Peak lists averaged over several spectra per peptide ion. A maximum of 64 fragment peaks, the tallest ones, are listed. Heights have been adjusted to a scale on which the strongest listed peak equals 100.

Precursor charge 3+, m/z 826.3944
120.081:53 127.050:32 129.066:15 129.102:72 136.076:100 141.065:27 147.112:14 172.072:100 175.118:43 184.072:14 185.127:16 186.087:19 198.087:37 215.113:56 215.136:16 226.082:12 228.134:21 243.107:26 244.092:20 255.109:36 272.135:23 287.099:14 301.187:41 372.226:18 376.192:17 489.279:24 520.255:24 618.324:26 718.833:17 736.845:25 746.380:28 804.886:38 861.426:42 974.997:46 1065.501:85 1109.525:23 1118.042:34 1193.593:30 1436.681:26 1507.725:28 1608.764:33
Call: GGGAGGGDGGILTANEKSTMQELNSR
Confidence in the match: 99%
Modifications: none
Calculated monoisotopic mass: 2476.1612 Da
Matched intensity: 61%
Bonds covered: 14 of 25
Protein: Keratin, type I cytoskeletal 9 (KRT9, P35527)
Residues: 138-163
Fragment ions:
- y1, 175.12
- y3, 376.19
- y4, 489.28
- y5, 618.32
- y6, 746.38
- y9, 1065.50
- y10, 1193.59
- y12, 1436.68
- y12²⁺, 718.83
- y13, 1507.73
- y14, 1608.76
- y14²⁺, 804.89
- y15²⁺, 861.43
- y18²⁺, 975.00
- y22²⁺, 1118.04
- b3, 172.07
- b4, 243.11
- y22-NH3²⁺, 1109.53
- a4, 215.11
- internal-GA, 129.07
- internal-AN, 186.09
- internal-LT, 215.14
- internal-NE-H2O, 226.08
- internal-LN, 228.13
- internal-NE, 244.09
- internal-GGGD, 287.10

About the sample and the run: Organism(s): Homo sapiens. Fragmentation mode: HCD.